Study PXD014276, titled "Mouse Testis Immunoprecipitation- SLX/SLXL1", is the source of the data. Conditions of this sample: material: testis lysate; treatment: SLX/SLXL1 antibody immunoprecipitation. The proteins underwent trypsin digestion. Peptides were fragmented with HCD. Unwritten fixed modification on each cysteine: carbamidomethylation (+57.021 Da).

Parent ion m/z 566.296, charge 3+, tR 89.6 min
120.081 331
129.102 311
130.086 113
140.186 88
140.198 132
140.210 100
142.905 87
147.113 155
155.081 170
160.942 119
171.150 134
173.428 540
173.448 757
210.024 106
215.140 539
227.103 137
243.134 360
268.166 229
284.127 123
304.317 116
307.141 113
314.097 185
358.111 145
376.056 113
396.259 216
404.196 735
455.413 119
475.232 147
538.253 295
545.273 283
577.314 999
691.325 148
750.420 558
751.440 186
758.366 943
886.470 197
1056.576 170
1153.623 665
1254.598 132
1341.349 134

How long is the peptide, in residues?
15 residues long.

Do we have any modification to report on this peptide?
No, there is none to report.

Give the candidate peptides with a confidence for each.
1. LEDSVPGIKPWAPCK [high, 99%]

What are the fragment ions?
129.10  y1-H2O
130.09  y1-NH3
147.11  y1
155.08  int(PG)
215.14  a2
243.13  b2
268.17  int(PGI)
307.14  y2
396.26  int(PGIK)
404.20  y3
475.23  y4
577.31  y10²⁺
758.37  y6
886.47  y7
1056.58  y9
1153.62  y10

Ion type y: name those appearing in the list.
y1, y2, y3, y4, y6, y7, y9 and y10.

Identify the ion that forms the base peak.
The ion y10²⁺ gives the peak at m/z 577.314; it corresponds to the last 10 residues (PGIKPWAPCK), charge 2+.

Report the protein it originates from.
NAD(P)(+)--arginine ADP-ribosyltransferase (Art3, E9QNU1), residues 288 to 302.

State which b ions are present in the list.
b2.